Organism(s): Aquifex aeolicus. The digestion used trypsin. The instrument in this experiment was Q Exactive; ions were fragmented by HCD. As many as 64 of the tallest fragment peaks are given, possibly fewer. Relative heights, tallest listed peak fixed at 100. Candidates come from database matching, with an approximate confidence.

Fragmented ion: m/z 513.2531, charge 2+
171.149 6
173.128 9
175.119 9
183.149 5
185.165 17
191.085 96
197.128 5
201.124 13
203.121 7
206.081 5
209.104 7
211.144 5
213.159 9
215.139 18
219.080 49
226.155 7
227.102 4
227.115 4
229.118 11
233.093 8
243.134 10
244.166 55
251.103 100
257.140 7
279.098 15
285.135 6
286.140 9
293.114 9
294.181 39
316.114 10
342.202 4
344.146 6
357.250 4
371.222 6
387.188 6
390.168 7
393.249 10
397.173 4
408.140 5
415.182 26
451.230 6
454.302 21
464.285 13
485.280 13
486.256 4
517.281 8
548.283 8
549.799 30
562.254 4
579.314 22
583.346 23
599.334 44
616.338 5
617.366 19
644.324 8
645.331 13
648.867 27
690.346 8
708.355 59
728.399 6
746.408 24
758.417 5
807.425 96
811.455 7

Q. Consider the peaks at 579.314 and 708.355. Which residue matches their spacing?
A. Gap of 129.041 observed, consistent with residue mass 129.043 for glutamate (E).

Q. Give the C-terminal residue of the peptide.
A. K = lysine.

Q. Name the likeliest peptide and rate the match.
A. SMVEDAVFK (prob. 0.99)

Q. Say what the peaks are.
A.
a2	191.09
b2	219.08
int. DAV	286.14
y2	294.18
int. EDA	316.11
int. VED	344.15
y3	393.25
int. VEDA	415.18
y4	464.29
y5	579.31
y6-H2O	690.35
y6	708.36
y7	807.43

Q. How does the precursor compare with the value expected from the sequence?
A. m/z calculated: 513.2522. Resulting error: +1.7 ppm.

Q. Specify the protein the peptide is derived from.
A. Peptide maturation (pmbA, O67719), residues 201 to 209.

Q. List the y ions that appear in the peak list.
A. y2, y3, y4, y5, y6 and y7.